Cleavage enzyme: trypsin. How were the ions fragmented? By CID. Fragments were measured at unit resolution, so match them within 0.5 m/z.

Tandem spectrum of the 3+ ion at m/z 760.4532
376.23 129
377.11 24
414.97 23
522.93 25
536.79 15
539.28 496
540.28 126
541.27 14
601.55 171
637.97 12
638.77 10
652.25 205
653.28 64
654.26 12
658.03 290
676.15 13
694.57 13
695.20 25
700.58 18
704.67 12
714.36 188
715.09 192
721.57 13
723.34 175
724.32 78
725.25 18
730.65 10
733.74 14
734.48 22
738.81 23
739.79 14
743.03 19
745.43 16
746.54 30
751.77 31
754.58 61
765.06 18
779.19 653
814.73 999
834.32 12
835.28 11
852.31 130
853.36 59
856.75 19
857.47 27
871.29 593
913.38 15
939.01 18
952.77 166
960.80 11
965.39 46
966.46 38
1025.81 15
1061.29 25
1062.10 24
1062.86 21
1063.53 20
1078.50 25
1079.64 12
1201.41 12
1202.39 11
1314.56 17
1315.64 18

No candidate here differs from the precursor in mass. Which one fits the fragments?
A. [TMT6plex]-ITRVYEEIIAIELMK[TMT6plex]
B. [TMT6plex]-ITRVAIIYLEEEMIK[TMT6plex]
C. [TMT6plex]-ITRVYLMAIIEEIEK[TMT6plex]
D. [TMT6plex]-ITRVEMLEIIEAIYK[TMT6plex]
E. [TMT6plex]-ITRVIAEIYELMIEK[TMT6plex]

Final answer: D, [TMT6plex]-ITRVEMLEIIEAIYK[TMT6plex].

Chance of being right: 99%
Fragment annotation: 376.23: y1+; 377.11: y1+ 13C; 414.97: b5++; 539.28: y2+; 540.28: y2+ 13C; 601.55: b8++; 652.25: y3+; 653.28: y3+ 13C; 658.03: b9++; 714.36: b10++; 723.34: y4+; 724.32: y4+ 13C; 754.58: p-H2O+++; 779.19: b11++; 814.73: b12++; 852.31: y5+; 853.36: y5+ 13C; 871.29: b13++; 952.77: b14++; 965.39: y6+; 1078.50: y7+; 1079.64: y7+ 13C